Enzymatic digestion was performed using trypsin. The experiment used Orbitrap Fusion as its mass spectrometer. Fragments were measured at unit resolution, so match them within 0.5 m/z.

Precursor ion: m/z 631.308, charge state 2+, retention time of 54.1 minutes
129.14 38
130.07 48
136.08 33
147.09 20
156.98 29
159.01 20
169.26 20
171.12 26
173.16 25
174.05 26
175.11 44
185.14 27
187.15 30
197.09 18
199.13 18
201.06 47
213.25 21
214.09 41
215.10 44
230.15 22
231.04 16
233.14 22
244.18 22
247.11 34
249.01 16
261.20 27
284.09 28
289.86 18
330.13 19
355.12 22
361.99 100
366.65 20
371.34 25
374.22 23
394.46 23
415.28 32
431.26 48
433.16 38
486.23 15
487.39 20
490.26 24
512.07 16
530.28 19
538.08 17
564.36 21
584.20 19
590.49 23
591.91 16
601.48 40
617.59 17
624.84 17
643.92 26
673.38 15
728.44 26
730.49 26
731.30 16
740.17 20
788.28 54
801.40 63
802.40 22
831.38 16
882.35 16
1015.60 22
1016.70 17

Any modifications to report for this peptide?
None.

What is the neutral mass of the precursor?
In daltons, 1260.601, from (m/z − 1.00728) × 2.

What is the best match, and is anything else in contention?
MDDVAEAVGLNK (prob. 99%)

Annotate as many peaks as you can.
y1-H2O (129.14); y1 (147.09); y2-NH3 (244.18); b2 (247.11); y2 (261.20); b3 (361.99); y3 (374.22); y4 (431.26); a4 (433.16); y5 (530.28); y6 (601.48); y7 (730.49); y8 (801.40); y8 isotope (802.40); b8 (831.38); y10 (1015.60); y10 isotope (1016.70)

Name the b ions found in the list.
b2, b3 and b8.

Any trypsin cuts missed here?
No missed sites.